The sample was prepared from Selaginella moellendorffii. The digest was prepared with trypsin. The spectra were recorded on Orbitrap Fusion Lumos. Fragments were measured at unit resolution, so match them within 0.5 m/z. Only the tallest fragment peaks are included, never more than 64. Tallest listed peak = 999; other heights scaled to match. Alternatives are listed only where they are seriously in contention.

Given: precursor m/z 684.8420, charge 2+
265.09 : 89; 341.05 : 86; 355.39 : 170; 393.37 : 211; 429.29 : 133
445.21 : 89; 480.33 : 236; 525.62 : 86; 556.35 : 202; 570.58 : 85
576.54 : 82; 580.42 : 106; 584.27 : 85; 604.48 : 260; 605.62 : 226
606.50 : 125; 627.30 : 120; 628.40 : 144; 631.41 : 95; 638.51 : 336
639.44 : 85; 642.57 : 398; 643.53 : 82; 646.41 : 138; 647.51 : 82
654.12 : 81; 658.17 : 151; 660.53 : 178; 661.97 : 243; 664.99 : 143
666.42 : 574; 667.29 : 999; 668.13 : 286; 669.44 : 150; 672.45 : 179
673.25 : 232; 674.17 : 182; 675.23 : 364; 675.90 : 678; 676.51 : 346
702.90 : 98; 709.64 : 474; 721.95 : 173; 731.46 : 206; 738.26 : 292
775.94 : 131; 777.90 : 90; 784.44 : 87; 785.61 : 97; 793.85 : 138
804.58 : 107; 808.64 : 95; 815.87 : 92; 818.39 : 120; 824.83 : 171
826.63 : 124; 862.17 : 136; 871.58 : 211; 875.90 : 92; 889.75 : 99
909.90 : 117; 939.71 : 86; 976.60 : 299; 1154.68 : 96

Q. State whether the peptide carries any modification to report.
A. Yep: acetylation on the N-terminus.

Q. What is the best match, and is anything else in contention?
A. [Acetyl]-ASSTATVASASAFR
Est. probability: 0.99

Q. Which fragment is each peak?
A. 355.39 = y7(2+), 393.37 = y3, 480.33 = y4, 628.40 = y13(2+), 638.51 = y6, 639.44 = y6 isotope, 642.57 = b7-18, 643.53 = b7-18 isotope, 660.53 = b7, 675.90 = prec-18(2+), 709.64 = y7, 731.46 = b8, 808.64 = y8, 818.39 = b9, 871.58 = b10-18, 889.75 = b10, 976.60 = b11

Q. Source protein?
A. Glycolipid transfer protein domain-containing protein (SELMODRAFT_231484, D8RG27), residues 2 to 15.

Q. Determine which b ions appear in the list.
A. b7, b8, b9, b10 and b11.

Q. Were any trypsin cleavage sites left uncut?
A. It has none.